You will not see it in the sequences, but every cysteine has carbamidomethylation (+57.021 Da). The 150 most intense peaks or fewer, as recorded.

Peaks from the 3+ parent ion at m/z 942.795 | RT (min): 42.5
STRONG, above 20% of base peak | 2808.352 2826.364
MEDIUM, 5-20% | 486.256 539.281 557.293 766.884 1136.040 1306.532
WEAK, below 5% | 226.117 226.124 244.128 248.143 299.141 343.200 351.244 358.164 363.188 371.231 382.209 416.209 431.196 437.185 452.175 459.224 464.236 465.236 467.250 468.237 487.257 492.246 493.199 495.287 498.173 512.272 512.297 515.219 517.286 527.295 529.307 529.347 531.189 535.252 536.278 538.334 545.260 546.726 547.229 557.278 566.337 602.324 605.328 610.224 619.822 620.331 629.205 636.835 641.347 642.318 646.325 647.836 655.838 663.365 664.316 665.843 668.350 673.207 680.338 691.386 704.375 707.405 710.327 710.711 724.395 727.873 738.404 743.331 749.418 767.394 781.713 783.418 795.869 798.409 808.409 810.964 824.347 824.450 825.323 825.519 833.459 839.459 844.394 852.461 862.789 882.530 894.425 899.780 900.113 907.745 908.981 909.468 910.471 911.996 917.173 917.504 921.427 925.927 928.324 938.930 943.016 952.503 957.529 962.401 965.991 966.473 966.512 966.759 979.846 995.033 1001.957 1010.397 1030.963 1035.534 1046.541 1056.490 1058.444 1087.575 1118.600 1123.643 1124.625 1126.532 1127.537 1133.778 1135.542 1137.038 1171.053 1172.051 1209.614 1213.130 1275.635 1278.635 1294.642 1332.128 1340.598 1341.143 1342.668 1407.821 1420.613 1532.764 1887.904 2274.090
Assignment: ELDKAPLGQVADAVIVDMHCEATSEK - very likely
PTMs: only the fixed ones; Molecular formula: C119H196N32O43S2; Theoretical neutral mass: 2825.3575 Da; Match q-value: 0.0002
Explained peaks: 358.164 b3, 363.188 y3, 459.224 internal-IVDM, 464.236 y4, 486.256 b4, 498.173 internal-HCEA, 517.286 b10-H2O^2+, 539.281 b5-H2O, 546.726 y9^2+, 547.229 y9^2+ 13C, 557.293 b5, 646.325 b13-NH3^2+, 664.316 y6, 704.375 b14^2+, 749.418 b7-H2O, 824.347 y7, 824.450 b8, 899.780 y25^3+, 900.113 y25^3+ 13C, 952.503 b9, 1001.957 y18^2+, 1126.532 y21-H2O^2+, 1135.542 y21^2+, 1136.040 y21^2+ 13C, 1171.053 y22^2+, 1306.532 y11, 1332.128 b25-NH3^2+, 2274.090 b21-H2O, 2826.364 parent

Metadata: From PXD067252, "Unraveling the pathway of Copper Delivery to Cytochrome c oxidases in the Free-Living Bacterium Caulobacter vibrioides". Source species: Caulobacter vibrioides NA1000. The sample: strain: NA1000; material: whole cells. Cleavage enzyme: trypsin. For these measurements the instrument was timsTOF Pro.